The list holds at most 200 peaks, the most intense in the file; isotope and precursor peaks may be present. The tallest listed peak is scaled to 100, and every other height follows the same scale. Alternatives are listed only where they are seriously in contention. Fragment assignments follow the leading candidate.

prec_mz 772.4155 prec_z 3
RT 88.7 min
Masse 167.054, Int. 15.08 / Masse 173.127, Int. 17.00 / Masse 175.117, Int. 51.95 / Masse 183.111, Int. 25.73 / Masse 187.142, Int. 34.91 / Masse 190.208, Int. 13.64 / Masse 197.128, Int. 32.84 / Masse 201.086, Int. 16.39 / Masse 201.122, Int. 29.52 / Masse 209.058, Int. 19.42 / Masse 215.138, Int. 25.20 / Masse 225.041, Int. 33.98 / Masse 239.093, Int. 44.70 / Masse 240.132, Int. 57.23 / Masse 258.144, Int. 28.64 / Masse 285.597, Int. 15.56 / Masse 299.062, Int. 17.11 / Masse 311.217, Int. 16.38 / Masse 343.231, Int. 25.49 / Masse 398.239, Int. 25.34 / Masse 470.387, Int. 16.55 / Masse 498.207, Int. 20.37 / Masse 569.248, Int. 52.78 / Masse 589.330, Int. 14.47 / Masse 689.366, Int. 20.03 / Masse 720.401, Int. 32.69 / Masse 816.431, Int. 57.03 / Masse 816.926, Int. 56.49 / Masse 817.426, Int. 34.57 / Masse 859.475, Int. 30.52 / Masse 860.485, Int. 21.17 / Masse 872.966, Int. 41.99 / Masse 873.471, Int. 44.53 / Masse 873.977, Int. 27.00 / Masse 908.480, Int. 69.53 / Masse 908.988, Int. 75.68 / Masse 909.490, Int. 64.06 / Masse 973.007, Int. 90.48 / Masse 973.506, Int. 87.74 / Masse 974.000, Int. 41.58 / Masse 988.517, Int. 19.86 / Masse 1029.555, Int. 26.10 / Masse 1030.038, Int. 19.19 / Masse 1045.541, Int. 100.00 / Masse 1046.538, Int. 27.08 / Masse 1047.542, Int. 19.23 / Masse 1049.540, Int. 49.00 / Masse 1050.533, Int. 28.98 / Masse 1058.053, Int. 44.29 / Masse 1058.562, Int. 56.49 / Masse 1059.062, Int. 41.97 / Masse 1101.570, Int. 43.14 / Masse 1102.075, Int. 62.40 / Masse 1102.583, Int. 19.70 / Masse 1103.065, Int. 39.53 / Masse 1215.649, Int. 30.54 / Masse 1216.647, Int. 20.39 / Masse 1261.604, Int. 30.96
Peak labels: 173.127 a2; 175.117 y1; 183.111 b2-H2O; 201.086 int EA; 201.122 b2; 240.132 b3-H2O; 258.144 b3; 398.239 int INIG; 816.431 y14++; 816.926 y14++ isotope; 817.426 y14++ 2nd isotope; 872.966 y15++; 873.471 y15++ isotope; 873.977 y15++ 2nd isotope; 908.480 y16++; 908.988 y16++ isotope; 909.490 y16++ 2nd isotope; 973.007 y17++; 973.506 y17++ isotope; 974.000 y17++ 2nd isotope; 1029.555 y18++; 1049.540 y9; 1058.053 y19++; 1058.562 y19++ isotope; 1059.062 y19++ 2nd isotope; 1101.570 y20++; 1102.075 y20++ isotope; 1102.583 y20++ 2nd isotope; 1261.604 y11
Top hit: LSGLEALTIRPDSNFINIGER
Est. probability: 99%
Modified residues: none; Formula: C101H167N29O33; Mass error: -1.5 ppm; Share of listed intensity explained: 62%; Bond coverage: 10 of 20; Taxon: Nitrospira moscoviensis; Neutral mass: 2314.225 Da
Probably mixed in: ITIGLGEGITGWVAR/2 at m/z 771.93, with 215.138 b2; 689.366 y6; 859.475 y8; 988.517 y9; 1045.541 y10

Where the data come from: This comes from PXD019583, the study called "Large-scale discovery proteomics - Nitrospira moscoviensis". The sample material stems from Nitrospira moscoviensis. Experimental condition: run type: fraction series; strain: M-1; genome: NZ_CP011801.1; material: cells; medium: NOB mineral salts medium with nitrite; setting: membrane bioreactor, steady state; extract: soluble protein fraction, high pH reversed-phase fractionated; fraction: high pH fraction 7. Cleaved with trypsin. These spectra were measured on Q Exactive.